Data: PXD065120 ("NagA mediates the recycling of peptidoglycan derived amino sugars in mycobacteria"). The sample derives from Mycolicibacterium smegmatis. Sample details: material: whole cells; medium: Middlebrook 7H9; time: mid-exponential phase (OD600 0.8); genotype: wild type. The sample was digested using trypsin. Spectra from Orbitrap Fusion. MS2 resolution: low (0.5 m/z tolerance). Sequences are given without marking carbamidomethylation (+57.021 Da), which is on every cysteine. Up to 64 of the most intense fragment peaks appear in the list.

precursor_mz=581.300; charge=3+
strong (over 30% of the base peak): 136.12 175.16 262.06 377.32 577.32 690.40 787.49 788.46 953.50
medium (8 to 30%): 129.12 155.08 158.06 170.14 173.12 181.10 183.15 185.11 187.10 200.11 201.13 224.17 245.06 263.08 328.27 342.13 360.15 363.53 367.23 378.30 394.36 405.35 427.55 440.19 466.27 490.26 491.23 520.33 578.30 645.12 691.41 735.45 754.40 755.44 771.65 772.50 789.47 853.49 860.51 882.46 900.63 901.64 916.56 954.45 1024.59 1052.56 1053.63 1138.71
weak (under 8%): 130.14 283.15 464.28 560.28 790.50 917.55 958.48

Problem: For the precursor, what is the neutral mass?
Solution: Neutral mass = 3 × (m/z − 1.00728) = 1740.878 Da.

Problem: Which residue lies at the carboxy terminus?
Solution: Arginine (R).

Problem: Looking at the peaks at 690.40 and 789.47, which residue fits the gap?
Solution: The interval measures 99.07 and matches valine (V), residue mass 99.07.

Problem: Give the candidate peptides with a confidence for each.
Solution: {"AGAPLGHDYAVISLSDR": 0.98}

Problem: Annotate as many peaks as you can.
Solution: 129.12 = b2+; 136.12 = imm Y; 175.16 = y1+; 200.11 = b3+; 360.15 = y3-NH3+ or b8++; 377.32 = y3+; 378.30 = y3+ isotope; 490.26 = y4+; 491.23 = y4+ isotope; 560.28 = y5-NH3+; 577.32 = y5+; 578.30 = y5+ isotope; 690.40 = y6+; 691.41 = y6+ isotope; 789.47 = y7+; 790.50 = y7+ isotope; 860.51 = y8+; 882.46 = b9+; 953.50 = b10+; 954.45 = b10+ isotope; 1052.56 = b11+; 1053.63 = b11+ isotope; 1138.71 = y10+

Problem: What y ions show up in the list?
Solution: y1, y3, y4, y5, y6, y7, y8 and y10.

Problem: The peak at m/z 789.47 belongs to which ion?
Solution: That's y7+ at m/z 789.47, in other words the last 7 residues (VISLSDR), charge 1+.

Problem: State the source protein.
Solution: Cobalamin biosynthesis protein cobIJ (MSMEG_3873, A0QZ26), residues 369 to 385.